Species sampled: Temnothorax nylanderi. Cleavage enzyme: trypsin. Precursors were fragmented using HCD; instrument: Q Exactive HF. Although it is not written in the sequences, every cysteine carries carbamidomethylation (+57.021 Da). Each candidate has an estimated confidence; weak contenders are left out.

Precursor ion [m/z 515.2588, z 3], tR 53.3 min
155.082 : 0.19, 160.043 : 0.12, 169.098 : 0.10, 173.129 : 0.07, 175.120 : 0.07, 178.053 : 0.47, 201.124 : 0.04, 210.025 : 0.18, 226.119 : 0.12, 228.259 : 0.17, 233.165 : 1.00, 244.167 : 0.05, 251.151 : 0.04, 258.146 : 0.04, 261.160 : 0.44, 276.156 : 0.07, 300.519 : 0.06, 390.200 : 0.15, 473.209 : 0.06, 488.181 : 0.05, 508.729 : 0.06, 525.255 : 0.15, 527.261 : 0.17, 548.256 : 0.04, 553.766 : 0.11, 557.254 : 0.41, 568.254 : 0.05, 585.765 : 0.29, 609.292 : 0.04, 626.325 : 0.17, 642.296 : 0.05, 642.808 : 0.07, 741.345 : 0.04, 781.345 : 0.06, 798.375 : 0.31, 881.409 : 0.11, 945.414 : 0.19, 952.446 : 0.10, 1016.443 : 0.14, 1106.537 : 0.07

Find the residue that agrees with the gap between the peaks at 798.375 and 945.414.
The residue matching the gap of 147.039 is methionine (M) with oxidation, residue mass 147.035.

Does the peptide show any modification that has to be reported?
Yes - oxidation on M7.

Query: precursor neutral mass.
Using (m/z − 1.00728) × 3, the mass is 1542.755 Da.

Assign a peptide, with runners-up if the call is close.
1) IFLGPAM(+15.99)GDVHNEK - 99%

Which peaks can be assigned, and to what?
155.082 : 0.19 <GP internal>, 160.043 : 0.12 <?>, 169.098 : 0.10 <PA internal>, 173.129 : 0.07 <?>, 175.120 : 0.07 <?>, 178.053 : 0.47 <?>, 201.124 : 0.04 <?>, 210.025 : 0.18 <?>, 226.119 : 0.12 <GPA internal>, 228.259 : 0.17 <?>, 233.165 : 1.00 <a2>, 244.167 : 0.05 <?>, 251.151 : 0.04 <?>, 258.146 : 0.04 <y2-H2O>, 261.160 : 0.44 <b2>, 276.156 : 0.07 <y2>, 300.519 : 0.06 <?>, 390.200 : 0.15 <y3>, 473.209 : 0.06 <y8^2>, 488.181 : 0.05 <PAM(+15.99)GD internal>, 508.729 : 0.06 <y9^2>, 525.255 : 0.15 <y10-CH4SO^2>, 527.261 : 0.17 <y4>, 548.256 : 0.04 <y10-H2O^2>, 553.766 : 0.11 <y11-CH4SO^2>, 557.254 : 0.41 <y10^2>, 568.254 : 0.05 <?>, 585.765 : 0.29 <y11^2>, 609.292 : 0.04 <y5-NH3>, 626.325 : 0.17 <y5>, 642.296 : 0.05 <?>, 642.808 : 0.07 <?>, 741.345 : 0.04 <y6>, 781.345 : 0.06 <y7-NH3>, 798.375 : 0.31 <y7>, 881.409 : 0.11 <y8-CH4SO>, 945.414 : 0.19 <y8>, 952.446 : 0.10 <y9-CH4SO>, 1016.443 : 0.14 <y9>, 1106.537 : 0.07 <?>

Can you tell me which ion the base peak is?
It is a2 at m/z 233.165: the first 2 residues (IF), charge 1+, minus CO.

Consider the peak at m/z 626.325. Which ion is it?
m/z 626.325 is labelled y5, which refers to the last 5 residues (VHNEK), charge 1+.